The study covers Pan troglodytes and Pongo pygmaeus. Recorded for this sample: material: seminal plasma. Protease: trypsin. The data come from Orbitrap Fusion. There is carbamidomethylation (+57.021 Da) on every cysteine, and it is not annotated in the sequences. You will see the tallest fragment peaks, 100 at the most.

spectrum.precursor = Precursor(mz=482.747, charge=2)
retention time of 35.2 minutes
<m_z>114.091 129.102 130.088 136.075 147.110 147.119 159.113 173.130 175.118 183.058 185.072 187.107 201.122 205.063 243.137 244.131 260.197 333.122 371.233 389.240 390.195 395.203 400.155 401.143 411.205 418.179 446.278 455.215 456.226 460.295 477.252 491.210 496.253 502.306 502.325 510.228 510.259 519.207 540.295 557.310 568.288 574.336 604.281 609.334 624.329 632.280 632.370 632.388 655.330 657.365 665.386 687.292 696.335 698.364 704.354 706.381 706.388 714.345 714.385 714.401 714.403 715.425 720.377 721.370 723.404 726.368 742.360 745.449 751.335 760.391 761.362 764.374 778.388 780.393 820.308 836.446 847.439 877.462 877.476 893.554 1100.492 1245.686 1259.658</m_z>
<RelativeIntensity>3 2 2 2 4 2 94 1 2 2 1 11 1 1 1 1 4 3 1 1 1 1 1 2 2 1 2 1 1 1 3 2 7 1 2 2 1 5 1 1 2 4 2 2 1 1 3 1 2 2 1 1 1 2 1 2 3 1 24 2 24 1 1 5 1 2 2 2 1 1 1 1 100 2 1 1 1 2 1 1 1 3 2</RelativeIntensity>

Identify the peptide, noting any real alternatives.
1. SVGM(+15.99)QWLK (99%)

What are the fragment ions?
y1 147.110
y2 260.197
y3 446.278
y4 574.336
y5 721.370
y6 778.388
y7 877.462
b2 187.107
b3 244.131
y1-H2O 129.102
y1-NH3 130.088
y4-NH3 557.310
y5-NH3 704.354
y6-NH3 761.362
b6-H2O 687.292
a2 159.113
int. GM(+15.99) 205.063
int. GM(+15.99)Q 333.122

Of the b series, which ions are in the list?
b2 and b3.